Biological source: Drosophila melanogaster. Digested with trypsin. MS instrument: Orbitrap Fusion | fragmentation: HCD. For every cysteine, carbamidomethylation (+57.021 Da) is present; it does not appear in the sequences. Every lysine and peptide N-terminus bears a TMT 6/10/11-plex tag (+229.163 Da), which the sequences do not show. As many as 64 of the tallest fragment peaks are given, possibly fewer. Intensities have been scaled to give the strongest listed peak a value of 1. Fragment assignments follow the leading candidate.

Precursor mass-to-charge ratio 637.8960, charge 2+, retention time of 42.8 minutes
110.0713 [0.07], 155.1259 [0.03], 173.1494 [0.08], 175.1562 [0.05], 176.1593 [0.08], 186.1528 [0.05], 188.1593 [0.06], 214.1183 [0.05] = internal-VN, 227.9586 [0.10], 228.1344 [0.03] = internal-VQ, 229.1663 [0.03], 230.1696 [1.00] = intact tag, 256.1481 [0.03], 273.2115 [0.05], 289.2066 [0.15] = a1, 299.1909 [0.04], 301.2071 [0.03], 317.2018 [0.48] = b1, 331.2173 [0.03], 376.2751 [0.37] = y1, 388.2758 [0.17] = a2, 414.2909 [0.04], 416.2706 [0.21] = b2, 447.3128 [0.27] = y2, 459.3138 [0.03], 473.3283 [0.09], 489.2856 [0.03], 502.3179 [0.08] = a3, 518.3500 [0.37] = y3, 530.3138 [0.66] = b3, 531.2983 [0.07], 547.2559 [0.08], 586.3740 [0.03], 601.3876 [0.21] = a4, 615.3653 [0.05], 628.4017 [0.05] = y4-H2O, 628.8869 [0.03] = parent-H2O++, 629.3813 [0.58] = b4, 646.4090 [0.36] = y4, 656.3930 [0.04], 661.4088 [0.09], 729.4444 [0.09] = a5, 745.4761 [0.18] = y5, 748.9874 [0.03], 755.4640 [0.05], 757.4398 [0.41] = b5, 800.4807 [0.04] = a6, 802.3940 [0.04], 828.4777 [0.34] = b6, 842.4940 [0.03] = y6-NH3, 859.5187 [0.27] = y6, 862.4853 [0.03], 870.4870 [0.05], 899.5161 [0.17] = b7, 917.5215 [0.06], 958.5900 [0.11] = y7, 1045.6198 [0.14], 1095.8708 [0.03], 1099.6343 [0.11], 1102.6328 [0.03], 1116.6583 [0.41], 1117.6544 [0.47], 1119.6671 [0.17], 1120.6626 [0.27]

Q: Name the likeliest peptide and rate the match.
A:
#1 SVNVQAAK 0.99